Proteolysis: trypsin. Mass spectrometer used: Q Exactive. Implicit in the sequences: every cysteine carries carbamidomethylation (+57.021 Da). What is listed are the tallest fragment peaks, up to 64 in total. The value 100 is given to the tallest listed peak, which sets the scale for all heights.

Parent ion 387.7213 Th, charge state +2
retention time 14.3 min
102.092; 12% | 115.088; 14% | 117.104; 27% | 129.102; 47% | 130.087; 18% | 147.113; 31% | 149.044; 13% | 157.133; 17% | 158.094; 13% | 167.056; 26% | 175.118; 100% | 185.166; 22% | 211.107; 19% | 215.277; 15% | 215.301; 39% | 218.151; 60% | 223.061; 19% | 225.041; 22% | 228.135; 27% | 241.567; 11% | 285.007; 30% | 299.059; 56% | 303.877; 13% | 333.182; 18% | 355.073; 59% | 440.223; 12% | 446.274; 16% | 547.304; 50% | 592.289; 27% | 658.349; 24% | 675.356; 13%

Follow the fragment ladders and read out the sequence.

Precursor m/z 387.7213 at 2+ works out to 773.428 Da neutral mass.

y series, C-terminal end first, starting from the mass of water plus a proton (19.018):
y1 147.113: +128.095 = K
y2 218.151: +71.038 = A
y3 333.182: +115.031 = D
y5 547.304: +214.122 = maybe L/I + T; order not shown
y6 675.356: +128.052 = Q
Delta mass, final y ion to intact peptide (MH+): 99.08 = V

That gives VQ<gap 214.122>DAK; these steps do not settle the rest.

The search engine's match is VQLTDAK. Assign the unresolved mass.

Gap 214.122 -> LT (214.132)
Its calculated mass is 773.428 Da, and the precursor gives 773.428.

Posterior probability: 99%
Fragment assignments:
y1 147.113
y2 218.151
y3 333.182
y5 547.304
y6 675.356
b2 228.135
y1-H2O 129.102
y1-NH3 130.087
y6-NH3 658.349
b2-NH3 211.107